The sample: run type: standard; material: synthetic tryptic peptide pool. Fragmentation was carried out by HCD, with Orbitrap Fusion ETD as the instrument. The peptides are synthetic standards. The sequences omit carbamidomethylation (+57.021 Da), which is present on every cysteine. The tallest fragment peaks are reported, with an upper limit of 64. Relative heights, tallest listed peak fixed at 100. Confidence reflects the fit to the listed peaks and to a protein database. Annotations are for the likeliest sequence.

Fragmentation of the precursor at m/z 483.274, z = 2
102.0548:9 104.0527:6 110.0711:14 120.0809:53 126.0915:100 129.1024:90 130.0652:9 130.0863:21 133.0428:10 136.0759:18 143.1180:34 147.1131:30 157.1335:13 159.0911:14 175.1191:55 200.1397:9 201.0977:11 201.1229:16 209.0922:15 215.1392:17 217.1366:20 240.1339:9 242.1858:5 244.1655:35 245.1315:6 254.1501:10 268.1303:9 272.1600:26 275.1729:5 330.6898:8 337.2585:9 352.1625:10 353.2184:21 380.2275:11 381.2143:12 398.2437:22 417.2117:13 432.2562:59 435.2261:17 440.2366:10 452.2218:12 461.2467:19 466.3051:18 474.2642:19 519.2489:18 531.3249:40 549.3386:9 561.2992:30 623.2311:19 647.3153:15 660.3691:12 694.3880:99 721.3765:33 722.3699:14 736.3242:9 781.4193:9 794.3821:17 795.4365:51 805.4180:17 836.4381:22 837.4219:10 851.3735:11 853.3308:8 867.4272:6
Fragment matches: imm. Y 136.0759, a1 143.1180, y1 175.1191, a2 244.1655, b2-H2O 254.1501, b2 272.1600, b3-H2O 417.2117, y4 432.2562, b3 435.2261, parent-H2O(2+) 474.2642, y5 531.3249, y6 694.3880, y7 795.4365
Possible peptides:
- [Acetyl]-KTYVGSLR	0.90
PTMs: acetylation on the N-terminus | Monoisotopic mass: 964.5342 Da | Backbone bonds with an ion: 5 of 7 | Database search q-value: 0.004 | Observed mass: 964.533 Da | Stretches of unproven order: G5-L7